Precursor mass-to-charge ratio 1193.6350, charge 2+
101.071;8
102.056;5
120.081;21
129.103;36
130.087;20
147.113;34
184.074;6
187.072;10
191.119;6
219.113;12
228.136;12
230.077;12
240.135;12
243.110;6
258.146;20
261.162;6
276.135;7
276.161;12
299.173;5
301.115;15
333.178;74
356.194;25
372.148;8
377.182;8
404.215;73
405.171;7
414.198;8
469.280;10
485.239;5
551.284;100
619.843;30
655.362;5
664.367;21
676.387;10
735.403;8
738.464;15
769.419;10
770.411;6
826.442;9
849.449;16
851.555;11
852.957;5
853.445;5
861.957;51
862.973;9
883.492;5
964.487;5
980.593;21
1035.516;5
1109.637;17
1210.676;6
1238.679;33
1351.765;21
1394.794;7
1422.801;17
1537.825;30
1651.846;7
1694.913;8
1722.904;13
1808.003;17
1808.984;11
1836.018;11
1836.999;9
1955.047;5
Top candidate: LNQILRIEEELADNAIFAGEK, probability 0.99
PTMs: none | Chemical formula: C105H172N28O35 | Precursor error: +0.6 ppm | Share of listed intensity explained: 86% | Cleavages seen: 17 of 20 | From protein: Enolase (emp-7, Q7RV85) | Location: 411-431 | Species: Neurospora crassa | Stretches of unproven order: L1-N2, L5-R6, G19-E20
Assignments:
101.071;8 imm. Q
102.056;5 imm. E
120.081;21 imm. F
129.103;36 y(1)-H2O
130.087;20 y(1)-NH3
147.113;34 y(1)
184.074;6 ?
187.072;10 int. AD
191.119;6 int. FA-CO
219.113;12 int. FA
228.136;12 b(2)
230.077;12 int. DN
240.135;12 ?
243.110;6 int. NQ
258.146;20 y(2)-H2O
261.162;6 int. IF
276.135;7 int. FAG
276.161;12 ?
299.173;5 int. NAI
301.115;15 int. ADN
333.178;74 y(3)
356.194;25 b(3)
372.148;8 ?
377.182;8 ?
404.215;73 y(4)
405.171;7 ?
414.198;8 int. LADN
469.280;10 b(4)
485.239;5 ?
551.284;100 y(5)
619.843;30 b(10)^2
655.362;5 ?
664.367;21 y(6)
676.387;10 b(11)^2
735.403;8 y(7)
738.464;15 b(6)
769.419;10 b(13)^2
770.411;6 ?
826.442;9 b(14)^2
849.449;16 y(8)
851.555;11 b(7)
852.957;5 b(15)-H2O^2
853.445;5 b(15)-NH3^2
861.957;51 b(15)^2
862.973;9 ?
883.492;5 ?
964.487;5 y(9)
980.593;21 b(8)
1035.516;5 y(10)
1109.637;17 b(9)
1210.676;6 a(10)
1238.679;33 b(10)
1351.765;21 b(11)
1394.794;7 ?
1422.801;17 b(12)
1537.825;30 b(13)
1651.846;7 ?
1694.913;8 a(15)
1722.904;13 b(15)
1808.003;17 ?
1808.984;11 ?
1836.018;11 ?
1836.999;9 ?
1955.047;5 ?

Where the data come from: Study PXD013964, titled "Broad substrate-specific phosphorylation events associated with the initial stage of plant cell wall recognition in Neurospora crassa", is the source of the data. The biological material was derived from Neurospora crassa. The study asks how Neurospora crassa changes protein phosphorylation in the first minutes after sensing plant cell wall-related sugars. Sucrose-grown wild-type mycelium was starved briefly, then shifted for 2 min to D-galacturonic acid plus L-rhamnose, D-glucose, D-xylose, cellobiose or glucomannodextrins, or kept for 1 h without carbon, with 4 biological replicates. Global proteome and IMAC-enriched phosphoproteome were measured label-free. Experimental condition: strain: FGSC 2489; genotype: wild type; medium: Vogel's salts, pre-grown on 2% sucrose; treatment: D-xylose; dose: 2 mM; time: 2 minute. Protease used: trypsin. What were the spectra measured on? Q Exactive.